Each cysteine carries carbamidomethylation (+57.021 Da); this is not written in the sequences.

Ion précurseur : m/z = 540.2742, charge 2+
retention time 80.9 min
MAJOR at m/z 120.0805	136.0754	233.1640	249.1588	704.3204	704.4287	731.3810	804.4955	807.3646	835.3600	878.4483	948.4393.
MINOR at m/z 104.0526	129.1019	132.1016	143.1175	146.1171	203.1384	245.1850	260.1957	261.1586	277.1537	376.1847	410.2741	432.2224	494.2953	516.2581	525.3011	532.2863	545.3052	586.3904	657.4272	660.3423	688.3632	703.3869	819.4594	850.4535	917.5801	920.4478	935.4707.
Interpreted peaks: {"104.0526": "imm. M", "132.1016": "y1", "245.1850": "y2", "516.2581": "b4", "704.3204": "b6", "807.3646": "a7", "835.3600": "b7", "920.4478": "a8", "948.4393": "b8"}
Peptide call: RLMDMGMLL
Confidence in the match: 0.95
Alternatives: none close
Modifications: none
Calculated mass: 1078.5337 Da
Share of listed intensity explained: 38%
Bonds covered: 4 of 8
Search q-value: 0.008
From protein: Arf-GAP with Rho-GAP domain, ANK repeat and PH domain-containing protein 1 (ARAP1, Q96P48)
Position in protein: 45-53
Observed mass: 1078.534 Da
Residues whose order the peaks leave open: R1-D4, M5-G6

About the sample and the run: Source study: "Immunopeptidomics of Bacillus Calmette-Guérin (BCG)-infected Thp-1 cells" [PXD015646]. Digestion enzyme: none used. The peptides were measured on Orbitrap Fusion Lumos.